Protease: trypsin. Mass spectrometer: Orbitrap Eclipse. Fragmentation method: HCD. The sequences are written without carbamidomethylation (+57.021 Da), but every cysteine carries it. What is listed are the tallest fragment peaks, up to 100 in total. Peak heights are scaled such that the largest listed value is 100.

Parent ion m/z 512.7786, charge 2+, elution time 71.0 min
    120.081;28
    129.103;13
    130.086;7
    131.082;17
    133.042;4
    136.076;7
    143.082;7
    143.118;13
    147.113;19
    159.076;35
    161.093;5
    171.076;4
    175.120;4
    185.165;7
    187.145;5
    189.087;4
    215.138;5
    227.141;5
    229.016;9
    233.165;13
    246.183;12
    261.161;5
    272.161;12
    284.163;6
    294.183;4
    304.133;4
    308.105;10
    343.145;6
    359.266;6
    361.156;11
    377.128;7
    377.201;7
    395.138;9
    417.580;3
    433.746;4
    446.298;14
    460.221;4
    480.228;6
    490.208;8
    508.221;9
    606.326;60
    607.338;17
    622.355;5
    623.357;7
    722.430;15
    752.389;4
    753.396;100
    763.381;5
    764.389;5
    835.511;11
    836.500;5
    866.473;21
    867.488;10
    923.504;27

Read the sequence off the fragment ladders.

The precursor's neutral mass is 1023.543 Da, given m/z 512.7786 and charge 2+.

Series: y; read from: C-terminus; start: water plus a proton (19.018):
y1 147.113: +128.095 = K
y2 246.183: +99.070 = V
y3 359.266: +113.083 = L/I
y4 446.298: +87.032 = S
y5 606.326: +160.028 = C(+57.02)
y6 753.396: +147.070 = F
y7 866.473: +113.077 = L/I
y8 923.504: +57.031 = G
Last y ion to MH+: 101.05 = T

Beginning at a proton (1.007), read the b ions from the N-terminus:
b2 159.076: +158.069 = a gap that could be A + S, or G + T
b3 272.161: +113.085 = L/I

With a calculated mass of 1023.542 Da, TGLFCSLVK is the matched peptide. Note that the steps do not separate L from I.

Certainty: very high
Peak assignments:
147.113,y(1)
246.183,y(2)
359.266,y(3)
446.298,y(4)
606.326,y(5)
753.396,y(6)
377.201,y(6)++
866.473,y(7)
433.746,y(7)++
923.504,y(8)
159.076,b(2)
272.161,b(3)
129.103,y(1)-H2O
130.086,y(1)-NH3
215.138,y(4)-NH3++
131.082,a(2)
233.165,internal LF-CO
261.161,internal LF
308.105,internal FC
343.145,internal CSL-H2O
361.156,internal CSL
377.128,internal FCS-H2O
395.138,internal FCS
460.221,internal CSLV
508.221,internal LFCS
120.081,immonium F
133.042,immonium C(cam)